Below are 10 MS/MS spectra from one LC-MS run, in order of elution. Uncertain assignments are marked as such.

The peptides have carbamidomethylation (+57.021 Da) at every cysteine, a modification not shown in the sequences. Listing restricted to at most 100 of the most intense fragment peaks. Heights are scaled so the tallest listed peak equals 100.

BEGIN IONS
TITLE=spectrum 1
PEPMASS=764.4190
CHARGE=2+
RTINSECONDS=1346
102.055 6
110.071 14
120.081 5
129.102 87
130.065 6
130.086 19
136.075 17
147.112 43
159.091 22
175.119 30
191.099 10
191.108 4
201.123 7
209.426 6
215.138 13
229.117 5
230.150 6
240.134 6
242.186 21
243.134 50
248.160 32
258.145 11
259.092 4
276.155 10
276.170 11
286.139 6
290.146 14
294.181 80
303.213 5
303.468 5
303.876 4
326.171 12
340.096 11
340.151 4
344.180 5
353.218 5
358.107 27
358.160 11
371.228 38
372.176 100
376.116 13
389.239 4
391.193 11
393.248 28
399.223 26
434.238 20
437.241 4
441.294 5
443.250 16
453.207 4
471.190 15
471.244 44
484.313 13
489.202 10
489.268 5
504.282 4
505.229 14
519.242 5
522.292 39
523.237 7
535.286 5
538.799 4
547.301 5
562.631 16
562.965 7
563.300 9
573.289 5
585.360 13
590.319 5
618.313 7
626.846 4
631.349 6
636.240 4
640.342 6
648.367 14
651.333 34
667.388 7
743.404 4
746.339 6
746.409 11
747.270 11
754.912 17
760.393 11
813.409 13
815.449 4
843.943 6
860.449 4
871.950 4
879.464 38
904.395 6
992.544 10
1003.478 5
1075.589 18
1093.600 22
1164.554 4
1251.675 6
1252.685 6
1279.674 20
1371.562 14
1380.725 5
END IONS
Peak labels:
y(1) +K 147.112
y(2) +T 248.160
y(3) +W 434.238
y(4) +T 535.286
y(5) +I 648.367
y(7) +PD 860.449
b(4) 441.294
b(6) +PE 667.388
b(8) +PD 879.464
b(9) +I 992.544
b(10) +T 1093.600
b(10)^2 547.301
b(11) +W 1279.674
b(11)^2 640.342
b(12) +T 1380.725
y(1)-H2O 129.102
y(1)-NH3 130.086
y(2)-H2O 230.150
y(5)-NH3 631.349
b(10)-H2O 1075.589
a(11) 1251.675
parent-H2O^2 754.912
internal PDI 326.171
imm E 102.055
imm W 159.091
a(11) isotope 1252.685
Rank 1: VKGRPEPDITWTK isolated at M+1
Confidence in the match: 0.99
Alternative assignments: -
Modifications: none
Bonds covered: 7 of 12
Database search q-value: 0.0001
Neutral mass: 1526.823 Da (M+1 peak)

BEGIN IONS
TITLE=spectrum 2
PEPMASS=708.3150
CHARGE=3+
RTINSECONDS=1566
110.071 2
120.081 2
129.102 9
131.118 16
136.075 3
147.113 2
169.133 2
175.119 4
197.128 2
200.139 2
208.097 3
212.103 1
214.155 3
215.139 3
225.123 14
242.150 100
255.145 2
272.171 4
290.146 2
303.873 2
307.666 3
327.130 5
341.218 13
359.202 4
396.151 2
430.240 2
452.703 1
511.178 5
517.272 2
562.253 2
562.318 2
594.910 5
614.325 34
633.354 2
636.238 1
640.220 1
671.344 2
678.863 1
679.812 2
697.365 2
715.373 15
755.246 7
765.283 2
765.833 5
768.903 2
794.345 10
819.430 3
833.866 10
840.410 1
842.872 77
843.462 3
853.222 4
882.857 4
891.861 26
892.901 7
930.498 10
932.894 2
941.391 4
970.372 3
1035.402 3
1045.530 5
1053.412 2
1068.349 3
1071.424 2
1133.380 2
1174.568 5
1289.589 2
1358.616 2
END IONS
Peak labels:
y(1) +R 175.119
y(2) +P 272.171
y(3) +S 359.202
y(4) +A 430.240
y(5) +S 517.272
y(6) +P 614.325
y(6)^2 307.666
y(7) +T 715.373
y(8) +K 843.462
y(9) +S 930.498
y(10) +D 1045.530
y(11) +E 1174.568
y(12) +D 1289.589
y(17)^2 891.861
y(17)^3 594.910
y(18)^2 +V 941.391
b(2) +LQ 242.150
b(3) +V 341.218
y(2)-NH3 255.145
y(7)-H2O 697.365
y(13)-H3PO4 1358.616
y(13)-H3PO4^2 679.812
y(15)-H3PO4^2 765.833
y(16)-H3PO4^2 794.345
y(17)-H3PO4^2 842.872
b(2)-NH3 225.123
a(2) 214.155
internal VP-CO 169.133
internal VP 197.128
internal PGG 212.103
internal PGGD 327.130
Rank 1: LQVPGGDS[+79.9663]DEDSKTPSASPR
Confidence in the match: 0.98
Alternative assignments: -
Modifications: phosphorylation on S8
Precursor mass error: +0.8 ppm
Bonds covered: 14 of 19
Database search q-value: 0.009
Neutral mass: 2121.923 Da

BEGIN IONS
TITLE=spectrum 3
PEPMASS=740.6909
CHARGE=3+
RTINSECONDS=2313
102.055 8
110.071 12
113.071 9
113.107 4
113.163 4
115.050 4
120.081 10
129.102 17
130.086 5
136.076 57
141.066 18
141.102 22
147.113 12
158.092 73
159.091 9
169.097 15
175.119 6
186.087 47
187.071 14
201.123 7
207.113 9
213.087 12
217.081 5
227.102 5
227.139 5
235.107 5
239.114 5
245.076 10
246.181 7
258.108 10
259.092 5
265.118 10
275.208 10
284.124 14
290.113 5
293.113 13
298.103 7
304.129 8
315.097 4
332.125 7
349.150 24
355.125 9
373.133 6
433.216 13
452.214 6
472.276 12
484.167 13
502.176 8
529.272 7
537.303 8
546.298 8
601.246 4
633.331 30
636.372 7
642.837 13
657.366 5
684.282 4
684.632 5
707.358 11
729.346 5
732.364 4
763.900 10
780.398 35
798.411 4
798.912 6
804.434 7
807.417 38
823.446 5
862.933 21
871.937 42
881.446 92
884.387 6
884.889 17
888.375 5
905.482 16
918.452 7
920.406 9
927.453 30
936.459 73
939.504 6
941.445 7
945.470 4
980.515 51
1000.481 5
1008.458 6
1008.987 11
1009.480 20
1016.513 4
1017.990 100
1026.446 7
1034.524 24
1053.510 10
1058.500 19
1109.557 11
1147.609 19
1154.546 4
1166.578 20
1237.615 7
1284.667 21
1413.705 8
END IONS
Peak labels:
y(1) +K 147.113
y(4) +REN[-17.0265] 529.272
y(5) +K 657.366
y(6) +F 804.434
y(7) +T 905.482
y(8) +E 1034.524
y(9) +L 1147.609
y(10) +H 1284.667
y(10)^2 642.837
y(11) +E 1413.705
y(11)^2 707.358
y(12)^2 +L 763.900
y(13)^2 +S 807.417
y(14)^2 +E 871.937
y(15)^2 +E 936.459
y(16)^2 +Y 1017.990
y(17)^2 +A 1053.510
b(2) +NA 186.087
b(3) +Y 349.150
y(1)-H2O 129.102
y(1)-NH3 130.086
y(2)-NH3 227.102
y(8)-H2O 1016.513
y(13)-H2O^2 798.411
y(14)-H2O^2 862.933
y(15)-H2O^2 927.453
y(16)-H2O^2 1008.987
y(16)-NH3^2 1009.480
b(3)-NH3 332.125
a(2) 158.092
internal SL 201.123
internal AY-CO 207.113
internal ES 217.081
internal AY 235.107
internal EE 259.092
internal YE-CO 265.118
internal YE 293.113
imm E 102.055
imm H 110.071
imm F 120.081
imm Y 136.076
y(13)-H2O^2 isotope 798.912
Rank 1: NAYEESLEHLETFKREN[-17.0265]K
Confidence in the match: 0.70
Alternative assignments: -
Neutral mass: 2219.051 Da

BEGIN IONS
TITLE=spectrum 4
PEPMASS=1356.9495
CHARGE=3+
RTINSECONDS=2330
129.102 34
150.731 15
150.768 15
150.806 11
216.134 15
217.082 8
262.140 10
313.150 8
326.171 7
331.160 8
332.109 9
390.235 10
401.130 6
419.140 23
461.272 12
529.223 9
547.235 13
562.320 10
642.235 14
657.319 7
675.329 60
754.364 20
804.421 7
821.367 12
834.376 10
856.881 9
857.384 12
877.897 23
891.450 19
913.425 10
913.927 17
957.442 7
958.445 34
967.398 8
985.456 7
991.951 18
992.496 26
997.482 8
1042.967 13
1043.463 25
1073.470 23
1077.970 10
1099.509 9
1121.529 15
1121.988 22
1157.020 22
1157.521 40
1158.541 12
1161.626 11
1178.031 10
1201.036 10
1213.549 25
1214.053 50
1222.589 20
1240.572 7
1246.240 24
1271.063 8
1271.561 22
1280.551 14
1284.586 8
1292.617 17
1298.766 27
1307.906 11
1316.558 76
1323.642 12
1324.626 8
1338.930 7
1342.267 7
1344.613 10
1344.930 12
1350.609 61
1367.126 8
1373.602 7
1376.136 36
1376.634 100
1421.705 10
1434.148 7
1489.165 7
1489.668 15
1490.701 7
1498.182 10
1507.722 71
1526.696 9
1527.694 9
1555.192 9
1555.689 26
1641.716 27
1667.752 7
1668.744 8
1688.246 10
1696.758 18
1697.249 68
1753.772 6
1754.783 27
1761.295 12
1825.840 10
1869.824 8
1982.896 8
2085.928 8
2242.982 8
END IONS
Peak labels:
y(2) +DK 262.140
y(3) +K 390.235
y(4) +A 461.272
y(5) +T 562.320
y(7) +QN 804.421
y(8) +S 891.450
y(9) +T 992.496
y(11) +TE 1222.589
y(12) +T 1323.642
y(14) +PS 1507.722
y(14)^2 754.364
y(15) +C 1667.752
y(15)^2 834.376
y(16) +S 1754.783
y(16)^2 877.897
y(17) +D 1869.824
y(18) +L 1982.896
y(18)^2 991.951
y(20)^2 +GD 1077.970
y(22)^2 +LS 1178.031
y(23)^2 +A 1213.549
y(24)^2 +D 1271.063
y(26)^2 +PI 1376.136
y(29)^2 +DQD 1555.192
y(32)^2 +PAD 1696.758
b(2) +SE 217.082
b(3) +D 332.109
b(4) +S 419.140
b(5) +K 547.235
b(6) +K 675.329
b(9) +PAD 958.445
b(10) +D 1073.470
b(12) +QD 1316.558
b(14) +PI 1526.696
b(15) +D 1641.716
b(15)^2 821.367
b(16)^2 +A 856.881
b(17) +L 1825.840
b(17)^2 913.425
b(19)^2 +SG 985.456
b(20)^2 +D 1042.967
b(21)^2 +L 1099.509
b(22)^2 +D 1157.020
b(24)^2 +SC 1280.551
y(1)-H2O 129.102
y(14)-NH3 1490.701
y(26)-H2O^2 1367.126
y(28)-NH3^2 1489.165
y(32)-NH3^2 1688.246
b(4)-H2O 401.130
b(5)-H2O 529.223
b(6)-H2O 657.319
parent-NH3^3 1350.609
internal SK 216.134
internal DSK-H2O 313.150
internal DPI 326.171
internal DSK 331.160
internal PADDQD 642.235
b(16)^2 isotope 857.384
b(17)^2 isotope 913.927
b(20)^2 isotope 1043.463
b(22)^2 isotope 1157.521
y(23)^2 isotope 1214.053
y(24)^2 isotope 1271.561
y(26)^2 isotope 1376.634
y(28)-NH3^2 isotope 1489.668
b(14) isotope 1527.694
y(29)^2 isotope 1555.689
y(15) isotope 1668.744
y(32)^2 isotope 1697.249
Rank 1: SEDSKKPADDQDPIDALSGDLDSCPSTTETSQNTAKDK isolated at M+2
Confidence in the match: 0.99
Alternative assignments: -
Modifications: only the fixed ones
Bonds covered: 28 of 37
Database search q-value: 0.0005
Neutral mass: 4067.827 Da (M+2 peak)

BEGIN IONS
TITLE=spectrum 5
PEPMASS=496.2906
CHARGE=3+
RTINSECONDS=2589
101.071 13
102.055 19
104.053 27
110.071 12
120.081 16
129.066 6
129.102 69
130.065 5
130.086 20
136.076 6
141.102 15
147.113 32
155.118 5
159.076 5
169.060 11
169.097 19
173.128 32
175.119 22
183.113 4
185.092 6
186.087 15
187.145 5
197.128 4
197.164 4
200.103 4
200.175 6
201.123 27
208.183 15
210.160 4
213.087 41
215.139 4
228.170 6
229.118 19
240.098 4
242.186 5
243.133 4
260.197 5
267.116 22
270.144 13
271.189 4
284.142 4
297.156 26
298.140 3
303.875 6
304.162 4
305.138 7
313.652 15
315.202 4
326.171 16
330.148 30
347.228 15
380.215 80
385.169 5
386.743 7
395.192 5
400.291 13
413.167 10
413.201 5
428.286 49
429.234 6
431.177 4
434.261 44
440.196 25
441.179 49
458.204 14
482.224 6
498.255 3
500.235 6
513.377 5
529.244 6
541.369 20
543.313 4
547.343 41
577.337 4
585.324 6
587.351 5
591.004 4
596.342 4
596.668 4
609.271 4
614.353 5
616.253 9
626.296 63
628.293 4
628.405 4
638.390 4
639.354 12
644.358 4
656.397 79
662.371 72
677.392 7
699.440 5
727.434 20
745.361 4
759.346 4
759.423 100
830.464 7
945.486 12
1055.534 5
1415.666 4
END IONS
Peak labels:
y(1) +K 147.113
y(2) +L 260.197
y(3) +S 347.228
y(4) +S 434.261
y(5) +I 547.343
y(6) +D 662.371
y(7) +P 759.423
y(7)^2 380.215
y(8) +A 830.464
y(9) +D 945.486
b(2) +KV 228.170
b(3) +S 315.202
b(4) +I 428.286
b(5) +I 541.369
b(5)^2 271.189
b(6) +D 656.397
b(7) +A 727.434
y(1)-H2O 129.102
y(1)-NH3 130.086
y(2)-H2O 242.186
y(6)-H2O 644.358
b(2)-H2O 210.160
b(6)-H2O 638.390
a(2) 200.175
a(4) 400.291
a(5) 513.377
a(6) 628.405
a(7) 699.440
internal AP-CO 141.102
internal AP 169.097
internal SI-CO 173.128
internal SI-H2O 183.113
internal PD-CO 185.092
internal SI 201.123
internal PD 213.087
internal ID 229.118
internal PDI 326.171
internal PDIS 413.201
internal SIID 429.234
internal PDISS 500.235
Rank 1: KVSIIDAPDISSLK isolated at M+1
Confidence in the match: 0.99
Alternative assignments: -
Modifications: none
Bonds covered: 12 of 13
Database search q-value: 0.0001
Neutral mass: 1485.850 Da (M+1 peak)

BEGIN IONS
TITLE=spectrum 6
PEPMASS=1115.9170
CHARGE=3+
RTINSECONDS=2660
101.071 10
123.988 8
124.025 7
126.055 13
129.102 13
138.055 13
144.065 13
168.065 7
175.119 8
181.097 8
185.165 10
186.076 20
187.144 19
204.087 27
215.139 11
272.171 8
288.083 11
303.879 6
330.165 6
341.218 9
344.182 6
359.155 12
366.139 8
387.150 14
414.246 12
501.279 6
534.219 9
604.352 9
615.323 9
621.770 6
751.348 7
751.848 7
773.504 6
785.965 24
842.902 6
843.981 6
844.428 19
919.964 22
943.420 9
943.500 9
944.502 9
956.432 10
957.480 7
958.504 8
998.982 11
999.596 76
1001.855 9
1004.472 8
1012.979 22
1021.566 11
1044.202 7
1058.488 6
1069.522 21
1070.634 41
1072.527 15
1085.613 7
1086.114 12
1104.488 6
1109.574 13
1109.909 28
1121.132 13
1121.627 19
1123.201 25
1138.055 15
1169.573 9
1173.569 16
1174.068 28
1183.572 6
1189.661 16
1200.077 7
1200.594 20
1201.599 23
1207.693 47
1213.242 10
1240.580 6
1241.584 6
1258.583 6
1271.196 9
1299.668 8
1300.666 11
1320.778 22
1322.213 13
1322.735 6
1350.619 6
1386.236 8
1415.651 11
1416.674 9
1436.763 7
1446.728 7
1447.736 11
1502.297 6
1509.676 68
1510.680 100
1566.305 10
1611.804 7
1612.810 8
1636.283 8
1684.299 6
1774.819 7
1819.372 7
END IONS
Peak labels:
y(1) +R 175.119
y(2) +P 272.171
y(6) 773.504
y(8) +PE 999.596
y(9) +A 1070.634
y(10) +H 1207.693
y(10)^2 604.352
y(11) +L 1320.778
y(13)^2 +HL 785.965
y(17)^2 1021.566
y(18)^2 +K 1085.613
y(19)^2 +A 1121.132
y(20)^2 +H 1189.661
y(21)^2 +Y 1271.196
y(23)^2 +ET 1386.236
y(24)^2 +T 1436.763
y(26)^3 +EE 1044.202
b(2) +TL 215.139
b(3) +E 344.182
b(9) 1104.488
b(15) 1774.819
b(16)^2 +H 956.432
b(17)^2 +L 1012.979
b(18)^2 +L 1069.522
b(19)^2 +H 1138.055
b(20)^2 +A 1173.569
b(17)-NH3^2 1004.472
a(2) 187.144
parent-H2O^3 1109.574
parent-NH3^3 1109.909
y(18)^2 isotope 1086.114
y(19)^2 isotope 1121.627
b(20)^2 isotope 1174.068
Rank 1: TLEETETYHAKLNEDHLLHAPEFIIKPR isolated at M+1
Confidence in the match: 0.99
Alternative assignments: -
Modifications: none
Bonds covered: 18 of 27
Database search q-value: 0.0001
Neutral mass: 3344.729 Da (M+1 peak)

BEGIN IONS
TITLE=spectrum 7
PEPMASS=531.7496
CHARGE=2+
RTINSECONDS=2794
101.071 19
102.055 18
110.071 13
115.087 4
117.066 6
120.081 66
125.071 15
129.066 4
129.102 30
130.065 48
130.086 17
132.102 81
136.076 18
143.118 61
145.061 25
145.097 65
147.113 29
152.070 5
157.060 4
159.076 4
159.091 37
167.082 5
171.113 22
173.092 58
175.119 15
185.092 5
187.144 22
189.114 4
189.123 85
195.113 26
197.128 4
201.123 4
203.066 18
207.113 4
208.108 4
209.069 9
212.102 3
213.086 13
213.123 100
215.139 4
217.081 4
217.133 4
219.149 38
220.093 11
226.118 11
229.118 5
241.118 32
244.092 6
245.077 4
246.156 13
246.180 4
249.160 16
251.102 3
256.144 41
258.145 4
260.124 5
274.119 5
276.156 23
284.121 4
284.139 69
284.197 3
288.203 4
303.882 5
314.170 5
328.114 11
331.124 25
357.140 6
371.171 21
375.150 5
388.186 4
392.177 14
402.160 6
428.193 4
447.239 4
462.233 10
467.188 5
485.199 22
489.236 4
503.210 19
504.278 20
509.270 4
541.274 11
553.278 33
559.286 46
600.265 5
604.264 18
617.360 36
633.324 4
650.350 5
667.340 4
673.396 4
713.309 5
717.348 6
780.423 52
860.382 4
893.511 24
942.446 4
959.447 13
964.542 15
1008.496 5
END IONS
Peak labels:
y(1) +L 132.102
y(2) +G 189.123
y(3) +S 276.156
y(4) +W 462.233
y(5) +P 559.286
b(2) +TA 173.092
b(3) +S 260.124
b(4) +D 375.150
b(5) +Q 503.210
b(6) +P 600.265
y(2)-H2O 171.113
y(3)-H2O 258.145
y(5)-H2O 541.274
b(4)-H2O 357.140
b(5)-H2O 485.199
a(2) 145.097
internal SDQ 331.124
internal PWS 371.171
internal ASDQ 402.160
internal PWSG 428.193
imm Q 101.071
imm W 159.091
Rank 1: TASDQPWSGL isolated at M+1
Confidence in the match: 0.99
Alternative assignments: -
Modifications: none
Bonds covered: 8 of 9
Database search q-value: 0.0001
Neutral mass: 1061.485 Da (M+1 peak)

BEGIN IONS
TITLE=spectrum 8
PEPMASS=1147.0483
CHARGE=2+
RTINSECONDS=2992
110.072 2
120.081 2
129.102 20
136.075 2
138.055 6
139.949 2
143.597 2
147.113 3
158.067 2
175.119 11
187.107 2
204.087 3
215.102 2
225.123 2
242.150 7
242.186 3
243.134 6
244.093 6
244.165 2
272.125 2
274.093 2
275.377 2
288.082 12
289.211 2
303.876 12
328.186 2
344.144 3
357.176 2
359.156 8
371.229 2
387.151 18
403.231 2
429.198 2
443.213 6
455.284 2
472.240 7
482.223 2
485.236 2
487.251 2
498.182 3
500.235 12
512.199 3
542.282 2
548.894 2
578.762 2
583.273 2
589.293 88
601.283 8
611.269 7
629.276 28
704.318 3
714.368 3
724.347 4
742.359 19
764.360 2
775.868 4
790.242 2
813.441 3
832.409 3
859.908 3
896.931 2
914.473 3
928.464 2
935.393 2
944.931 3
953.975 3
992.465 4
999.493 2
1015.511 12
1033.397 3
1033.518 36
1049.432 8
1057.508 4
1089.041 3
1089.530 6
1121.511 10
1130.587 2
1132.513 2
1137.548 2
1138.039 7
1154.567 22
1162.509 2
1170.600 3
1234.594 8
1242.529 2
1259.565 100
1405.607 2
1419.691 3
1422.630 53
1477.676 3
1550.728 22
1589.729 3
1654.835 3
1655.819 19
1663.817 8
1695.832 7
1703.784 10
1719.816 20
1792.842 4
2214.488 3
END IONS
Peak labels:
y(1) +R 175.119
y(5) 589.293
y(6) +D 704.318
y(8) +CA 935.393
y(9) +N 1049.432
y(10) +L 1162.509
y(11) +P 1259.565
y(12) +Y 1422.630
y(13) +K 1550.728
y(13)^2 775.868
y(14) +L 1663.817
y(14)^2 832.409
y(15) +E 1792.842
y(15)^2 896.931
y(19)^2 1089.041
b(3) +N[+0.9840]GD 288.082
b(4) +V 387.151
b(5) +I 500.235
b(6) +E 629.276
b(7) +L 742.359
b(9) +KY 1033.518
b(15) 1703.784
y(11)-NH3 1242.529
y(12)-NH3 1405.607
b(5)-H2O 482.223
b(6)-H2O 611.269
b(7)-H2O 724.347
b(9)-H2O 1015.511
a(4) 359.156
a(5) 472.240
a(6) 601.283
a(7) 714.368
parent-H2O^2 1137.548
parent-NH3^2 1138.039
internal DV-CO 187.107
internal DV 215.102
internal IE-H2O 225.123
internal LK 242.186
internal IE 243.134
internal GDV 272.125
internal DVI 328.186
internal ELK 371.229
internal VIEL 455.284
imm Y 136.075
Rank 1: N[+0.9840]GDVIELKYPLNCADPTSER isolated at M+1
Confidence in the match: 0.90
Alternative assignments: -
Modifications: deamidation on N1
Bonds covered: 14 of 19
Neutral mass: 2292.082 Da (M+1 peak)

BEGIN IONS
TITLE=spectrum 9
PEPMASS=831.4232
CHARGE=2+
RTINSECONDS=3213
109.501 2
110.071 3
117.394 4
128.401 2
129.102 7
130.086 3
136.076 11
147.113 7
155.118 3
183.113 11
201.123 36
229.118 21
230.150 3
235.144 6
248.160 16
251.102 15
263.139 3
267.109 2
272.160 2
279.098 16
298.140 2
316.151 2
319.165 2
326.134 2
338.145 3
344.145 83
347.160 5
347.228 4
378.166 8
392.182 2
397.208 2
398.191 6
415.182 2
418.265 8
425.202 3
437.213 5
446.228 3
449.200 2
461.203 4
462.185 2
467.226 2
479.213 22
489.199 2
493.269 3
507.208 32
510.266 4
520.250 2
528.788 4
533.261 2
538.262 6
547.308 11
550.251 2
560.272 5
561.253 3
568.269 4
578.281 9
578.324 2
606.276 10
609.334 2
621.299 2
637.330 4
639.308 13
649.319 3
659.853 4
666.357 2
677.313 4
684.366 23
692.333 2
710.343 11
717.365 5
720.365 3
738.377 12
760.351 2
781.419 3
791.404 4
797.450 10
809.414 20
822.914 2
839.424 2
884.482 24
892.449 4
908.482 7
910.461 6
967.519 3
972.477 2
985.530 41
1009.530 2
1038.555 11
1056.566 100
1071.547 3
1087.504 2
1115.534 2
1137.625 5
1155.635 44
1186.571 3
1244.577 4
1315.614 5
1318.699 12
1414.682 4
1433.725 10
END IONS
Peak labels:
y(1) +K 147.113
y(2) +T 248.160
y(3) +V 347.228
y(4) +A 418.265
y(5) +E 547.308
y(6) +H 684.366
y(7) +I 797.450
y(8) +S 884.482
y(9) +T 985.530
y(9)^2 493.269
y(10) +A 1056.566
y(10)^2 528.788
y(11) +V 1155.635
y(11)^2 578.324
y(12) +Y 1318.699
y(12)^2 659.853
y(13) +D 1433.725
y(13)^2 717.365
b(2) +N[+0.9840]L 229.118
b(3) +D 344.145
b(4) +Y 507.208
b(5) +V 606.276
b(6) +A 677.313
b(10) 1115.534
b(11) +E 1244.577
b(12) +A 1315.614
b(13) +V 1414.682
y(1)-H2O 129.102
y(1)-NH3 130.086
y(2)-H2O 230.150
y(6)-H2O 666.357
y(9)-H2O 967.519
y(10)-H2O 1038.555
y(11)-H2O 1137.625
b(3)-H2O 326.134
b(4)-H2O 489.199
b(7)-H2O 760.351
a(2) 201.123
a(3) 316.151
a(4) 479.213
a(5) 578.281
a(6) 649.319
parent-NH3^2 822.914
internal YV-CO 235.144
internal DY-CO 251.102
internal YV 263.139
internal HE 267.109
internal VAT 272.160
internal DY 279.098
internal HEA 338.145
internal DYV 378.166
internal LDY 392.182
internal HEAV 437.213
internal DYVA 449.200
internal SIHE 467.226
imm H 110.071
imm Y 136.076
Rank 1: N[+0.9840]LDYVATSIHEAVTK
Confidence in the match: 0.99
Alternative assignments: -
Modifications: deamidation on N1
Precursor mass error: +0.6 ppm
Bonds covered: 13 of 14
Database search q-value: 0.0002
Neutral mass: 1660.832 Da

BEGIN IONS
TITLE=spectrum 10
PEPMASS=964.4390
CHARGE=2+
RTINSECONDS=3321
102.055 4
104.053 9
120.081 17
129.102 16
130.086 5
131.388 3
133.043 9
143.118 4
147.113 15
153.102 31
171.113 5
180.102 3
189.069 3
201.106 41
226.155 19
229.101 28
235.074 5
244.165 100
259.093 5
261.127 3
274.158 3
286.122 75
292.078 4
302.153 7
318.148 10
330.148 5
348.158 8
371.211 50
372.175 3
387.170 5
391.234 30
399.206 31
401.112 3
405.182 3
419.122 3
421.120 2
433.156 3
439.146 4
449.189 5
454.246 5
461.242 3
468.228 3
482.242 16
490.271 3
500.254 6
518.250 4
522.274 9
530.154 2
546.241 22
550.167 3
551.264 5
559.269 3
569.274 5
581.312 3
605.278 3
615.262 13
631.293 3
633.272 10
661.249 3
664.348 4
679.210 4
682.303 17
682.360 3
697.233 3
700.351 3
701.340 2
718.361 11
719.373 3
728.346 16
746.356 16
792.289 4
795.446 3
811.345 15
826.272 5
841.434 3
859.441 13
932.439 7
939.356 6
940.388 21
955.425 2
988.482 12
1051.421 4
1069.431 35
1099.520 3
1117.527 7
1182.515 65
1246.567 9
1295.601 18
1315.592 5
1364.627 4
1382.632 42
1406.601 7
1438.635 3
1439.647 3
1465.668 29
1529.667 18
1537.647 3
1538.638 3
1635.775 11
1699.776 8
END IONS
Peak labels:
y(1) +K 147.113
y(2) +P 244.165
y(3) +F 391.234
y(4) +M 522.274
y(5) +C 682.303
y(6) +E 811.345
y(7) +E 940.388
y(8) +E 1069.431
y(9) +L 1182.515
y(10) +I 1295.601
y(11) +S 1382.632
y(12) +M[+15.9949] 1529.667
y(14) +GI 1699.776
b(2) +PM 229.101
b(3) +G 286.122
b(4) +I 399.206
b(5) +M[+15.9949] 546.241
b(6) +S 633.272
b(7) +I 746.356
b(8) +L 859.441
b(9) +E 988.482
b(10) +E 1117.527
b(11) +E 1246.567
b(12) +C 1406.601
b(13) +M 1537.647
y(1)-H2O 129.102
y(1)-NH3 130.086
y(2)-H2O 226.155
y(8)-H2O 1051.421
y(11)-H2O 1364.627
y(12)-CH4SO 1465.668
y(14)-CH4SO 1635.775
b(5)-CH4SO 482.242
b(6)-CH4SO 569.274
b(6)-H2O 615.262
b(7)-CH4SO 682.360
b(7)-H2O 728.346
b(8)-CH4SO 795.446
b(8)-H2O 841.434
b(10)-H2O 1099.520
a(2) 201.106
a(4) 371.211
a(5) 518.250
a(6) 605.278
a(7) 718.361
parent-CH4SO^2 932.439
parent-H2O^2 955.425
internal GI-CO 143.118
internal GI 171.113
internal MG 189.069
internal M[+15.9949]S 235.074
internal EE 259.093
internal IM[+15.9949] 261.127
internal CM 292.078
internal MGI 302.153
internal GIM[+15.9949] 318.148
internal IM[+15.9949]S-H2O 330.148
internal IM[+15.9949]S 348.158
internal LEE 372.175
internal EEC-H2O 401.112
internal GIM[+15.9949]S 405.182
internal EEC 419.122
internal ECM 421.120
internal CMF 439.146
internal MGIM[+15.9949] 449.189
internal IM[+15.9949]SI 461.242
internal EECM 550.167
imm E 102.055
imm M 104.053
imm F 120.081
imm C(cam) 133.043
b(13) isotope 1538.638
Rank 1: PMGIM[+15.9949]SILEEECMFPK
Confidence in the match: 0.99
Alternative assignments: -
Modifications: oxidation on M5
Precursor mass error: +1.8 ppm
Bonds covered: 14 of 15
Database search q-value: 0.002
Neutral mass: 1926.863 Da

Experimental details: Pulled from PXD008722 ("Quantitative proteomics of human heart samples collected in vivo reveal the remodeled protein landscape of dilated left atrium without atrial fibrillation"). The sample was prepared from Homo sapiens. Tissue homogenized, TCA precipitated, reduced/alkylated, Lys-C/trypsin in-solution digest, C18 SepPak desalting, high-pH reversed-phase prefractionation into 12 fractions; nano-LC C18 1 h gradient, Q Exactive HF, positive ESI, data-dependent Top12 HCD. The digesting enzyme was trypsin. For these spectra the fragmentation method was HCD.